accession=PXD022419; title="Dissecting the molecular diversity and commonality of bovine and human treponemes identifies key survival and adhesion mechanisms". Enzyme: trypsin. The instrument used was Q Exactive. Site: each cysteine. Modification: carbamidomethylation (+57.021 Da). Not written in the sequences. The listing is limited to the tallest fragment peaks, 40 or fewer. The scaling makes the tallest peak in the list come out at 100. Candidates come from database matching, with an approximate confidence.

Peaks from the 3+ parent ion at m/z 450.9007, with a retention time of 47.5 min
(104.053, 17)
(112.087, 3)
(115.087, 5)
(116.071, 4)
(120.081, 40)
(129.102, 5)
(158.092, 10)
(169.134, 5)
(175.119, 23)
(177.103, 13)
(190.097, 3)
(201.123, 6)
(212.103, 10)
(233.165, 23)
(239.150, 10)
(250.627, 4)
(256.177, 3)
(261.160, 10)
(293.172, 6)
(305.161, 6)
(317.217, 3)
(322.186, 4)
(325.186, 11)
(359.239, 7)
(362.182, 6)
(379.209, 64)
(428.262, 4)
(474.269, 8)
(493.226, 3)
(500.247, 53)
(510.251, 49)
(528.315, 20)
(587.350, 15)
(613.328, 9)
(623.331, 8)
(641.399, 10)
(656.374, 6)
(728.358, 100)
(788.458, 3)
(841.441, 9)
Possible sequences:
* VREDLDLMGFR (prob. 0.99)
Mods: none; Precursor mass error: +3.0 ppm; Bond coverage: 8 of 10; From protein: Threonine--tRNA ligase (thrS, S5ZK57); Position in protein: 483-493; Precursor neutral mass: 1349.680 Da
Interpreted peaks:
104.053	imm(M)
112.087	imm(R-NH3)
120.081	imm(F)
158.092	y1-NH3
175.119	y1
239.150	b2-NH3
250.627	b4++
256.177	b2
305.161	y2-NH3
322.186	y2
362.182	y3-NH3
379.209	y3
493.226	y4-NH3
500.247	b4
510.251	y4
613.328	b5
623.331	y5
728.358	b6
841.441	b7